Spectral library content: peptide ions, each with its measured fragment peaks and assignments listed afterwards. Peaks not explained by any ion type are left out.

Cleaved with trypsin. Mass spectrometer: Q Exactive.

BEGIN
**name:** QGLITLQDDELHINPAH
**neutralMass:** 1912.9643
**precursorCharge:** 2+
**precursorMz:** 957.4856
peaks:
101.0710/5 = a1
110.0710/39 = Imm-H
156.0760/100 = y1
168.0760/8 = b2-H2O
186.0870/37 = b2
187.1440/7 = internal IT-CO
197.1280/7 = internal IT-H2O
212.1020/6 = internal NP
215.1390/9 = internal IT
227.1140/9 = y2
299.1710/19 = b3
324.1670/17 = y3
365.1900/4 = internal HIN
384.2600/9 = a4
394.2450/9 = b4-H2O
395.2280/10 = b4-NH3
412.2540/12 = b4
420.1960/5 = y4-H2O
438.2080/32 = y4
495.2900/12 = b5-H2O
496.2760/22 = b5-NH3
513.3020/7 = b5
551.2920/13 = y5
608.3820/4 = b6-H2O
688.3520/13 = y6
801.4400/5 = y7
930.4760/7 = y8
948.4750/6 = parent-H2O^2
948.9780/9 = parent-NH3^2
1045.5020/10 = y9
1160.5310/22 = y10
1270.5850/5 = y11-H2O
1271.5610/16 = y11-NH3
1288.5900/14 = y11
1346.6689/5 = b12-NH3
1401.6740/16 = y12
1502.7200/24 = y13
1615.8190/6 = y14
END
Probability correct: 99%